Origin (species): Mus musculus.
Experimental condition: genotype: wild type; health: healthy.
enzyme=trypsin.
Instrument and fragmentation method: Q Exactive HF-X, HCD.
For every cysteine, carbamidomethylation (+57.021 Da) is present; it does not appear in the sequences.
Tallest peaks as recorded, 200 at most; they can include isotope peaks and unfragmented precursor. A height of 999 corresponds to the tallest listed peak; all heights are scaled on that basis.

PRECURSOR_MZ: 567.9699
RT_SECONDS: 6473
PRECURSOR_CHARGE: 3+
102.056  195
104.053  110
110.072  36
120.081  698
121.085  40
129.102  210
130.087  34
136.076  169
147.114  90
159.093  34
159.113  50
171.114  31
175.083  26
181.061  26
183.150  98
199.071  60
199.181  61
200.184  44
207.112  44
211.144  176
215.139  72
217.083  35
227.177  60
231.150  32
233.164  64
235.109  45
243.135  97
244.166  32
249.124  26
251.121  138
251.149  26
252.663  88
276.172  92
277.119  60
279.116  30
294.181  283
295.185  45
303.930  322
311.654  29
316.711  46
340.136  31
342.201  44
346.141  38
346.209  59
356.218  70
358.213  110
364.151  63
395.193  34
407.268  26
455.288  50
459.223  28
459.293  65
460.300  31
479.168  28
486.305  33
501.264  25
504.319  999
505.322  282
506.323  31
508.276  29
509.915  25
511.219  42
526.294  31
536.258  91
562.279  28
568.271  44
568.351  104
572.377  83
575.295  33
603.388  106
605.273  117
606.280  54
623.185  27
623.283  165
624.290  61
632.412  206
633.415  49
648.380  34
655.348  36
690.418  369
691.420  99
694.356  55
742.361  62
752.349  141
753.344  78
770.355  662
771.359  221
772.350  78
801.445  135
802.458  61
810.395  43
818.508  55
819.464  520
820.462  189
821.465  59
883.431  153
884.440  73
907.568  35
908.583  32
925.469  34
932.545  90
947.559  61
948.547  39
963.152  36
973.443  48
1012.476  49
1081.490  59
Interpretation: KMFESFIESVPLFK
Reliability: almost certain
Mods: none
Formula: C82H124N16O21S
Mass error: +1.8 ppm
Backbone bonds with an ion: 10 of 13
Protein: cAMP-dependent protein kinase type II-alpha regulatory subunit (Prkar2a, P12367)
Residues whose order the peaks leave open: K1-E4
Fragment assignments: 147.11: y1 +K; 294.18: y2 +F; 407.27: y3 +L; 504.32: y4 +P; 252.66: y4^2; 603.39: y5 +V; 690.42: y6 +S; 819.46: y7 +E; 932.55: y8 +I; 536.26: b4; 623.28: b5 +S; 770.36: b6 +F; 883.43: b7 +I; 1012.48: b8 +E; 129.10: y1-H2O; 130.09: y1-NH3; 276.17: y2-H2O; 486.31: y4-H2O; 801.45: y7-H2O; 605.27: b5-H2O; 752.35: b6-H2O; 1081.49: b9-H2O; 742.36: a6; 183.15: internal-PL-CO; 199.07: internal-ES-H2O; 207.11: internal-SF-CO; 211.14: internal-PL; 215.14: internal-IE-CO; 217.08: internal-ES; 235.11: internal-SF; 243.14: internal-IE; 249.12: internal-FE-CO; 251.12: internal-MF-CO; 277.12: internal-FE; 279.12: internal-MF; 346.14: internal-FES-H2O; 358.21: internal-PLF; 364.15: internal-FES; 511.22: internal-FESF; 102.06: Imm-E; 104.05: Imm-M; 120.08: Imm-F; 121.09: Imm-F+i; 295.19: y2+i; 505.32: y4+i; 506.32: y4+2i; 606.28: b5-H2O+i; 624.29: b5+i; 691.42: y6+i; 771.36: b6+i; 820.46: y7+i; 821.47: y7+2i; 884.44: b7+i